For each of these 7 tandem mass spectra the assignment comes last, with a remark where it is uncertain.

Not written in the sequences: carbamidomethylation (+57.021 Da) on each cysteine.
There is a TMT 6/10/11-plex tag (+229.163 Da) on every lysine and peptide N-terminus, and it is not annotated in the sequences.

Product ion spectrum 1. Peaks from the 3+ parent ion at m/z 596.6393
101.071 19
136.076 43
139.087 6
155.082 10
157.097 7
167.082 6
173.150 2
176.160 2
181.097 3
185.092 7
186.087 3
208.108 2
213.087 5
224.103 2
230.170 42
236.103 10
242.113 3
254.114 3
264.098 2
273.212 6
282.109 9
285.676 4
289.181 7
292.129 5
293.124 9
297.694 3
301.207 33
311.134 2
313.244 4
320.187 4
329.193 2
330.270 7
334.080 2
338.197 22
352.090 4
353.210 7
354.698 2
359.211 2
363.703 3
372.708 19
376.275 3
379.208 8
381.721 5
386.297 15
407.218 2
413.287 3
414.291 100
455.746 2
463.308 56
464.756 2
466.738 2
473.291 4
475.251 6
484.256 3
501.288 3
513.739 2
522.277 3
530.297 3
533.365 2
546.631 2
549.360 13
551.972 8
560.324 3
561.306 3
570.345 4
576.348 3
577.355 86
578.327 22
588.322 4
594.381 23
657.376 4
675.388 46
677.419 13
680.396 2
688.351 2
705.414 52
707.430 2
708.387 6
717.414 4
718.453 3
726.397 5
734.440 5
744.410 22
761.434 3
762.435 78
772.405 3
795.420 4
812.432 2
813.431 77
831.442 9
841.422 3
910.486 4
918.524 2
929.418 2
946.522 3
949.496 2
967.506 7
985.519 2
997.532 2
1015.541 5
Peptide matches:
* AIYQGPSS(ph)PDKS: secure
Formula: C70[13C]8H125N16[15N]2O27P; Calculated mass: 1786.8908 Da; Intensity explained: 68%; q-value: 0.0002; Observed mass: 1786.896 Da; Residues the ladder does not order: P9-D10, K11-S12
Peaks accounted for:
| m/z | ion |
|---|---|
| 101.071 | Imm-Q |
| 136.076 | Imm-Y |
| 155.082 | int. GP |
| 157.097 | int. PS-CO |
| 167.082 | int. PS-H2O |
| 185.092 | int. PS |
| 186.087 | int. QG |
| 213.087 | int. PD |
| 224.103 | int. GPS-H2O |
| 230.170 | whole tag |
| 242.113 | int. GPS |
| 273.212 | a1 |
| 292.129 | int. YQ |
| 301.207 | b1 |
| 329.193 | y4-H2O^2 |
| 334.080 | int. PSS(ph)-H2O |
| 338.197 | y4^2 |
| 352.090 | int. PSS(ph) |
| 372.708 | y5-H3PO4^2 |
| 386.297 | a2 |
| 414.291 | b2 |
| 463.308 | y2 |
| 473.291 | int. DK |
| 513.739 | y7^2 |
| 549.360 | a3 |
| 560.324 | y3-H2O |
| 561.306 | y3-NH3 |
| 570.345 | int. PDK |
| 577.355 | b3 |
| 657.376 | y4-H2O |
| 675.388 | y4 |
| 677.419 | a4 |
| 705.414 | b4 |
| 734.440 | a5 |
| 762.435 | b5 |
| 831.442 | y6-H3PO4 |
| 918.524 | a7 |
| 929.418 | y6 |
| 946.522 | b7 |
| 985.519 | y8-H3PO4 |
| 1015.541 | b8-H3PO4 |

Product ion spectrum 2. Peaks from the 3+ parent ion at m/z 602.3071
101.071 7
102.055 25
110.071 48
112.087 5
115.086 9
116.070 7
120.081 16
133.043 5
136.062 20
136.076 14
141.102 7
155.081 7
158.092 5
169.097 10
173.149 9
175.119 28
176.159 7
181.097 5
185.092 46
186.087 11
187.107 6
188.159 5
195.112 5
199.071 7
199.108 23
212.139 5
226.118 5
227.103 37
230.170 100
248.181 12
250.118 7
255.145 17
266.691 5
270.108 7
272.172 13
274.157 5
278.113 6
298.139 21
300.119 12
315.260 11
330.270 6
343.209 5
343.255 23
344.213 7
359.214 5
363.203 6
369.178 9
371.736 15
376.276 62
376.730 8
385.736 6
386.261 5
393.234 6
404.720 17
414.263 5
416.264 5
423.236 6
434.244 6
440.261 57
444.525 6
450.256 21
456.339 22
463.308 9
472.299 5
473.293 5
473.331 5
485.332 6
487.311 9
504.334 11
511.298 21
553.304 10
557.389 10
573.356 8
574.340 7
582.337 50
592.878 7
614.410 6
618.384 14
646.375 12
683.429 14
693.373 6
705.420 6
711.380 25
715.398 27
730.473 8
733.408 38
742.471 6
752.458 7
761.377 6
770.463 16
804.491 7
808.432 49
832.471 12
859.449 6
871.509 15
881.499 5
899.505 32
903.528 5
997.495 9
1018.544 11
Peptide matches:
* ILTGS(ph)SEPEAAPAPR: favoured
* ILTGSS(ph)EPEAAPAPR: outside chance
Same sequence; the site is what is uncertain.
Observed mass: 1803.899 Da
Peaks accounted for, assuming the first:
| m/z | ion |
|---|---|
| 102.055 | Imm-E |
| 112.087 | Imm-R-NH3 |
| 158.092 | y1-NH3 |
| 175.119 | y1 |
| 230.170 | whole tag |
| 255.145 | y2-NH3 |
| 272.172 | y2 |
| 298.139 | int. PEA |
| 315.260 | a1 |
| 343.209 | y3 |
| 343.255 | b1 |
| 369.178 | int. PEAA |
| 404.720 | y8^2 |
| 423.236 | y4-NH3 |
| 440.261 | y4 |
| 456.339 | b2 |
| 511.298 | y5 |
| 557.389 | b3 |
| 582.337 | y6 |
| 614.410 | b4 |
| 683.429 | b5-H3PO4 |
| 693.373 | y7-H2O |
| 711.380 | y7 |
| 770.463 | b6-H3PO4 |
| 808.432 | y8 |
| 899.505 | b7-H3PO4 |

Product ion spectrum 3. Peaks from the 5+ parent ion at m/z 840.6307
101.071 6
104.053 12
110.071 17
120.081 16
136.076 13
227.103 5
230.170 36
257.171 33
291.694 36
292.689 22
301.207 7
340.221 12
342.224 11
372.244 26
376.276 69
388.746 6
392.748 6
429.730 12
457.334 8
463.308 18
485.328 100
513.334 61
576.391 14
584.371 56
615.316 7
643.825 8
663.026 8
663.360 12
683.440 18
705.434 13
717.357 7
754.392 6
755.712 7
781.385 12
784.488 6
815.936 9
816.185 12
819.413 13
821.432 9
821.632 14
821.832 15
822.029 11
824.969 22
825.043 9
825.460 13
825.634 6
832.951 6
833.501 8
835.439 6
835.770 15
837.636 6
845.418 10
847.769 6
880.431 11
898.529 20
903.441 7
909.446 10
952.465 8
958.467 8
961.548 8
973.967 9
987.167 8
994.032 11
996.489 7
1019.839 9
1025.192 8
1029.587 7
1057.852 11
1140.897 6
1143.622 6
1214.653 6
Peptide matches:
* AAIPPPVYEEPDRPRS(ph)PTGPSNSFLANMGGTVAHK: favoured
Observed mass: 4198.117 Da
Peaks accounted for:
| m/z | ion |
|---|---|
| 104.053 | Imm-M |
| 110.071 | Imm-H |
| 120.081 | Imm-F |
| 136.076 | Imm-Y |
| 227.103 | int. EP |
| 230.170 | whole tag |
| 257.171 | y2^2 |
| 292.689 | y3^2 |
| 301.207 | b1 |
| 342.224 | y4^2 |
| 372.244 | b2 |
| 376.276 | y1 |
| 392.748 | y5^2 |
| 457.334 | a3 |
| 485.328 | b3 |
| 513.334 | y2 |
| 584.371 | y3 |
| 683.440 | y4 |
| 784.488 | y5 |
| 832.951 | b13^2 |
| 898.529 | y7 |
| 994.032 | b16-H3PO4^2 |
| 1143.622 | y9 |
| 1214.653 | y10 |

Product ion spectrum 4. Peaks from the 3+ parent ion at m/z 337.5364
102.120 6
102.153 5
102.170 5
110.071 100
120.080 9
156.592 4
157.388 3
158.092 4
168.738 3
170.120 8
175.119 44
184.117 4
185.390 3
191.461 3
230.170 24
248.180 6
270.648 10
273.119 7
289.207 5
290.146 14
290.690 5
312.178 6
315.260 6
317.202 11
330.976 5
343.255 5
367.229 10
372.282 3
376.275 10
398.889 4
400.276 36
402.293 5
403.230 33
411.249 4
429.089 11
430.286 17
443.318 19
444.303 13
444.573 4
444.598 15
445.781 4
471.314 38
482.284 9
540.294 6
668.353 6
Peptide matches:
* LGAHLDR: secure
Formula: C41[13C]4H76N13[15N]O12; Calculated mass: 1009.5872 Da; Intensity explained: 64%; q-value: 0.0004; Observed mass: 1009.587 Da; Residues the ladder does not order: none
Peaks accounted for:
| m/z | ion |
|---|---|
| 110.071 | Imm-H |
| 158.092 | y1-NH3 |
| 175.119 | y1 |
| 230.170 | whole tag |
| 270.648 | y4^2 |
| 273.119 | y2-NH3 |
| 290.146 | y2 |
| 315.260 | a1 |
| 343.255 | b1 |
| 372.282 | a2 |
| 400.276 | b2 |
| 403.230 | y3 |
| 443.318 | a3 |
| 471.314 | b3 |
| 540.294 | y4 |
| 668.353 | y6 |

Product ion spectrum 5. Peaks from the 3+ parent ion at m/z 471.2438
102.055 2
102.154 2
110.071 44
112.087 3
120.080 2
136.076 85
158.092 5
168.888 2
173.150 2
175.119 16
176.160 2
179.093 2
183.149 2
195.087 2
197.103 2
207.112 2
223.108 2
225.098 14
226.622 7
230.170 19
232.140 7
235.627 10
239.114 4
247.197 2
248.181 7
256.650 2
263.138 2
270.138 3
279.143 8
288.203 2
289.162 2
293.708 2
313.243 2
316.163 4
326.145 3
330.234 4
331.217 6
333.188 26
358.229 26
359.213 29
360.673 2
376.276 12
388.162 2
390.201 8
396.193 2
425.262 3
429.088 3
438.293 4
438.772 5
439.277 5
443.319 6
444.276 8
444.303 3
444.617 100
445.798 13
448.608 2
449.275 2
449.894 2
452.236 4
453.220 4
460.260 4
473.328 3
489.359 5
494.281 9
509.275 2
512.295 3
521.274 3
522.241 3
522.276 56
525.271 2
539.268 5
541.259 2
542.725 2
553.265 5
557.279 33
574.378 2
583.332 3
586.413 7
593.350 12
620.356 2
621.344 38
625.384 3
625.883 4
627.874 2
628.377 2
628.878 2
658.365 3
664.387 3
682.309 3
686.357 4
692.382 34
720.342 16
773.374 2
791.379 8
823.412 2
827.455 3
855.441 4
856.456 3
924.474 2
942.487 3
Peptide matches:
* EYVAYSHTGR: secure
Formula: C60[13C]4H95N16[15N]O19; Calculated mass: 1410.7095 Da; Intensity explained: 62%; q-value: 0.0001; Observed mass: 1410.710 Da; Residues the ladder does not order: none
Peaks accounted for:
| m/z | ion |
|---|---|
| 102.055 | Imm-E |
| 110.071 | Imm-H |
| 112.087 | Imm-R-NH3 |
| 136.076 | Imm-Y |
| 158.092 | y1-NH3 |
| 175.119 | y1 |
| 197.103 | int. SH-CO |
| 225.098 | int. SH |
| 226.622 | y4-H2O^2 |
| 230.170 | whole tag |
| 232.140 | y2 |
| 235.627 | y4^2 |
| 239.114 | int. HT |
| 263.138 | int. YV |
| 270.138 | y5-H2O^2 |
| 279.143 | y5^2 |
| 316.163 | y3-NH3 |
| 326.145 | int. SHT |
| 331.217 | a1 |
| 333.188 | y3 |
| 359.213 | b1 |
| 360.673 | y6^2 |
| 388.162 | int. YSH |
| 396.193 | y7^2 |
| 452.236 | y4-H2O |
| 453.220 | y4-NH3 |
| 494.281 | a2 |
| 522.276 | b2 |
| 539.268 | y5-H2O |
| 557.279 | y5 |
| 593.350 | a3 |
| 621.344 | b3 |
| 664.387 | a4 |
| 692.382 | b4 |
| 720.342 | y6 |
| 773.374 | y7-H2O |
| 791.379 | y7 |
| 827.455 | a5 |
| 855.441 | b5 |
| 924.474 | b6-H2O |

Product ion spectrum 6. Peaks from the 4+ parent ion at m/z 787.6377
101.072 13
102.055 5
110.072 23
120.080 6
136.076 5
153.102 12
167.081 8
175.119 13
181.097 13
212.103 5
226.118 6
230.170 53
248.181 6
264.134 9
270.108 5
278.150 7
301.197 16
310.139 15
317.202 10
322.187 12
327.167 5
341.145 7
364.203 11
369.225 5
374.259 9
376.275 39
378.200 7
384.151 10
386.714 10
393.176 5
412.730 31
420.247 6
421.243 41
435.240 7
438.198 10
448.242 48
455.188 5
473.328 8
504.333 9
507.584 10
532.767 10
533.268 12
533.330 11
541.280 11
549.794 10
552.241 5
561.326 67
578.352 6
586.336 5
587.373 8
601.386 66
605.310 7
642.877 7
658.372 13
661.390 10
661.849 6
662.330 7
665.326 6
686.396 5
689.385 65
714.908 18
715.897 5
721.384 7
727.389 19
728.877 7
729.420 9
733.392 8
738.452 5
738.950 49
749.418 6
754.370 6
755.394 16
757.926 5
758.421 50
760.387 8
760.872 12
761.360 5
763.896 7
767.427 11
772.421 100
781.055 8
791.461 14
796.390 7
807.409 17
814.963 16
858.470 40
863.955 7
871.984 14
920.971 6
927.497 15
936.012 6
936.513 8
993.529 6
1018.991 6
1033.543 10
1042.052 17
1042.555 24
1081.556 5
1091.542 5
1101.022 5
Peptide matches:
* SMLQT(ph)PPDQNLSGSKS(ph)PCPQK: secure
Formula: C119[13C]12H220N31[15N]3O46P2S2; Calculated mass: 3146.5151 Da; Intensity explained: 58%; Observed mass: 3146.522 Da; Residues the ladder does not order: T5-Q9, G13-S16, P17-C18
Peaks accounted for:
| m/z | ion |
|---|---|
| 101.072 | Imm-Q |
| 226.118 | int. PQ |
| 230.170 | whole tag |
| 301.197 | y3^2 |
| 310.139 | int. PPD |
| 317.202 | b1 |
| 341.145 | int. PDQ |
| 376.275 | y1 |
| 420.247 | a2 |
| 438.198 | int. PPDQ |
| 448.242 | b2 |
| 455.188 | int. PDQN |
| 504.333 | y2 |
| 533.330 | a3 |
| 552.241 | int. PPDQN |
| 561.326 | b3 |
| 601.386 | y3 |
| 642.877 | y7-H3PO4^2 |
| 661.390 | a4 |
| 665.326 | int. PPDQNL |
| 686.396 | y8-H3PO4^2 |
| 689.385 | b4 |
| 714.908 | y9-H3PO4^2 |
| 758.421 | y10-H3PO4^2 |
| 763.896 | y9^2 |
| 772.421 | b5-H3PO4 |
| 807.409 | y10^2 |
| 814.963 | y11-H3PO4^2 |
| 858.470 | y5 |
| 863.955 | y11^2 |
| 871.984 | y12-H3PO4^2 |
| 920.971 | y12^2 |
| 927.497 | y6-H3PO4 |
| 936.012 | y13-H3PO4^2 |
| 936.513 | y13-H3PO4^2 isotope |
| 993.529 | y14-H3PO4^2 |
| 1042.052 | y15-H3PO4^2 |
| 1042.555 | y15-H3PO4^2 isotope |
| 1081.556 | b8-H3PO4 |

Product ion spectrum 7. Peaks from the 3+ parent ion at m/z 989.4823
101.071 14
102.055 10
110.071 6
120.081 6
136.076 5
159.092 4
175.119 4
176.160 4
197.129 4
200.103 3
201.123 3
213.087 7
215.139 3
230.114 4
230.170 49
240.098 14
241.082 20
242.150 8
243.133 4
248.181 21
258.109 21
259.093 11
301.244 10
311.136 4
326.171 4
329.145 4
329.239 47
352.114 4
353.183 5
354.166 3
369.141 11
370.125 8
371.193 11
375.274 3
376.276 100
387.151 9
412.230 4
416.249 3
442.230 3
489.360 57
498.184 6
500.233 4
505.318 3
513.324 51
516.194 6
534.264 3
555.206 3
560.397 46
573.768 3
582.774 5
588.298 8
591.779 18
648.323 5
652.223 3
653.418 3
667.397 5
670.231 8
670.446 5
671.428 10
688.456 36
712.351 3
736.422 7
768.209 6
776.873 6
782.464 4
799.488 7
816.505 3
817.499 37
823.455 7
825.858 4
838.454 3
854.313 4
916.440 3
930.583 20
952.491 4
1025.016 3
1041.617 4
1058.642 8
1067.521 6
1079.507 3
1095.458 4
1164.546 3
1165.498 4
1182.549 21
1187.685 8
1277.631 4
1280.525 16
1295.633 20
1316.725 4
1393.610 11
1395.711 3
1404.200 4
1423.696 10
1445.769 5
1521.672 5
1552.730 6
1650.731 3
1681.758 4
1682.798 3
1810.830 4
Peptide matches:
* VPSPGS(ph)SEDDLQEEEQLEQAIK: favoured
* VPSPGSS(ph)EDDLQEEEQLEQAIK: outside chance
Same sequence; the site is what is uncertain.
Observed mass: 2965.425 Da
Peaks accounted for, assuming the first:
| m/z | ion |
|---|---|
| 101.071 | Imm-Q |
| 102.055 | Imm-E |
| 200.103 | int. QA |
| 215.139 | int. LE-CO |
| 230.114 | int. QE-CO |
| 230.170 | whole tag |
| 240.098 | int. QE-H2O |
| 241.082 | int. EE-H2O |
| 242.150 | int. LQ |
| 243.133 | int. LE |
| 258.109 | int. QE |
| 259.093 | int. EE |
| 301.244 | a1 |
| 311.136 | int. EQA-H2O |
| 329.145 | int. EQA |
| 329.239 | b1 |
| 353.183 | int. LQE-H2O |
| 369.141 | int. QEE-H2O |
| 371.193 | int. LQE |
| 376.276 | y1 |
| 387.151 | int. QEE |
| 442.230 | int. LEQA |
| 489.360 | y2 |
| 500.233 | int. LQEE |
| 513.324 | b3 |
| 516.194 | int. QEEE |
| 560.397 | y3 |
| 667.397 | b5 |
| 670.446 | y4-H2O |
| 671.428 | y4-NH3 |
| 688.456 | y4 |
| 736.422 | b6-H3PO4 |
| 799.488 | y5-H2O |
| 817.499 | y5 |
| 823.455 | b7-H3PO4 |
| 930.583 | y6 |
| 952.491 | b8-H3PO4 |
| 1041.617 | y7-NH3 |
| 1058.642 | y7 |
| 1067.521 | b9-H3PO4 |
| 1165.498 | b9 |
| 1182.549 | b10-H3PO4 |
| 1187.685 | y8 |
| 1280.525 | b10 |
| 1295.633 | b11-H3PO4 |
| 1316.725 | y9 |
| 1393.610 | b11 |
| 1423.696 | b12-H3PO4 |
| 1445.769 | y10 |
| 1521.672 | b12 |
| 1552.730 | b13-H3PO4 |
| 1810.830 | b15-H3PO4 |

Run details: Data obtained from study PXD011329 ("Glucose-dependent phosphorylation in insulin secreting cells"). In terms of species, the sample is from Rattus norvegicus. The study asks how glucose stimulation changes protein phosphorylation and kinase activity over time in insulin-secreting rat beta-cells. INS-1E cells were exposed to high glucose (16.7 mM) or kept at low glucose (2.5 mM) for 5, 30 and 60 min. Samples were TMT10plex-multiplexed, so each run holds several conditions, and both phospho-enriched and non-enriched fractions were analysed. Peptides were generated by digestion with trypsin. The measurements were made on LTQ Orbitrap Elite.